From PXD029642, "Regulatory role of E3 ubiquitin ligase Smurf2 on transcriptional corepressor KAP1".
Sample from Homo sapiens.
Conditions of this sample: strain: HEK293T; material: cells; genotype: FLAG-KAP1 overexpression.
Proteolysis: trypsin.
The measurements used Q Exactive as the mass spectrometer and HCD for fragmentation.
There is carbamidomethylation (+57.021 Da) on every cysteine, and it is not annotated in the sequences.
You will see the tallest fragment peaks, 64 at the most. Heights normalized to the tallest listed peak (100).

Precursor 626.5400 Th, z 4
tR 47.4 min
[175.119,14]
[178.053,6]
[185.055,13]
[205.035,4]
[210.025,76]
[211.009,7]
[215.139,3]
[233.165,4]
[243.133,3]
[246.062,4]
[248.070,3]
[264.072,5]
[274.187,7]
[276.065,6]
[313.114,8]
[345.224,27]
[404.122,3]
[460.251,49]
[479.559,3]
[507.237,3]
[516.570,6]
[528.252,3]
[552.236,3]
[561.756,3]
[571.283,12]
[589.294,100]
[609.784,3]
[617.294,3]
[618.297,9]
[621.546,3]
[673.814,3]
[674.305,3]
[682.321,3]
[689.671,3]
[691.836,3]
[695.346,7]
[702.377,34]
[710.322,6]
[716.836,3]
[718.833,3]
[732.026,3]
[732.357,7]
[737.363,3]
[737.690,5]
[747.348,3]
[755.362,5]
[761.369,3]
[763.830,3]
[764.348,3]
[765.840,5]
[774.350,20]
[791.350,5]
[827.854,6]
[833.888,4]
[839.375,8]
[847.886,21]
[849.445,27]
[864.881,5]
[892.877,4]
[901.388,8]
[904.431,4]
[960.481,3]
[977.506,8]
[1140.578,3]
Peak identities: 175.119 is y1 +R, 274.187 is y2 +V, 345.224 is y3 +A, 460.251 is y4 +D, 589.294 is y5 +E, 702.377 is y6 +L, 849.445 is y7 +F, 977.506 is y8 +Q, 276.065 is b2 +DC, 404.122 is b3 +Q, 763.830 is b12(2+), 827.854 is b13(2+) +Q, 552.236 is b13(3+), 901.388 is b14(2+) +F, 571.283 is y5-18, 960.481 is y8-17, 892.877 is b14-17(2+), 248.070 is a2, 215.139 is internal LE-28, 243.133 is internal LE
Shortlist:
  DCQLNAH[Oxidation]KDHQYQFLEDAVR, 35%
  DCQLNAHKDH[Oxidation]QYQFLEDAVR, 35%
  something unlisted, 30%